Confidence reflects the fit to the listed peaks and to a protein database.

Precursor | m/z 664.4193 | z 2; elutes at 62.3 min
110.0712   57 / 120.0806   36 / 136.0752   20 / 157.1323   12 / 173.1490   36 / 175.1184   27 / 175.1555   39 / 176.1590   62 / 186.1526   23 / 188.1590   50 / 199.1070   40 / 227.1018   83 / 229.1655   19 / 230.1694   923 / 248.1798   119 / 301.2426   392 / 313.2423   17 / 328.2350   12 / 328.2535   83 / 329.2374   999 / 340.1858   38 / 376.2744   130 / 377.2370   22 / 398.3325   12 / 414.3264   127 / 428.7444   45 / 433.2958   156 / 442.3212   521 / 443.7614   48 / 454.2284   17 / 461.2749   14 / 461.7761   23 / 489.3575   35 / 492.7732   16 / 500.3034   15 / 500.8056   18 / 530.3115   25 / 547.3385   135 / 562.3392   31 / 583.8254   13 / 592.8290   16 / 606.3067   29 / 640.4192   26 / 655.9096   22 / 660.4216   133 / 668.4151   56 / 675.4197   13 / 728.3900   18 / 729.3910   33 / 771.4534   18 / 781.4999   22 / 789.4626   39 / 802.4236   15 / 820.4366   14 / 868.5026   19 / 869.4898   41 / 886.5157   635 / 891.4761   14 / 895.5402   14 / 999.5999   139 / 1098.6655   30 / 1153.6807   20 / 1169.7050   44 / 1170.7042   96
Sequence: (tmt)-VIPELNGK(tmt), firm, 99%
Modifications: a TMT 6/10/11-plex tag on the N-terminus and a TMT 6/10/11-plex tag on K8; Elemental formula: C55[13C]8H108N12[15N]2O16; Precursor mass error: -2.7 ppm; Matched intensity: 81%; Cleavages seen: 7 of 7; Order taken from the database: none
Marked peaks: {"199.1070": "int. PE-CO", "227.1018": "int. PE", "230.1694": "tag ion", "301.2426": "a1+", "329.2374": "b1+", "340.1858": "int. IPE", "376.2744": "y1+", "414.3264": "a2+", "433.2958": "y2+", "442.3212": "b2+", "443.7614": "y6++", "454.2284": "int. PELN", "500.3034": "y7++", "500.8056": "y7++ iso1", "530.3115": "y3-NH3+", "547.3385": "y3+", "640.4192": "a4+", "655.9096": "prec-NH3++", "660.4216": "y4+", "668.4151": "b4+", "771.4534": "y5-H2O+", "781.4999": "b5+", "789.4626": "y5+", "868.5026": "y6-H2O+", "869.4898": "y6-NH3+", "886.5157": "y6+", "895.5402": "b6+", "999.5999": "y7+"}

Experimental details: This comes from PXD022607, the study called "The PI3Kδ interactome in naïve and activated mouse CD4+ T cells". Sample source (organism): Mus musculus. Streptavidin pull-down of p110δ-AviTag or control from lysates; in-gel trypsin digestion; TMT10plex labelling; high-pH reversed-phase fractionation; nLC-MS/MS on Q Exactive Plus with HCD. Digestion protease: trypsin. The spectra come from Q Exactive Plus, and fragmentation was by HCD.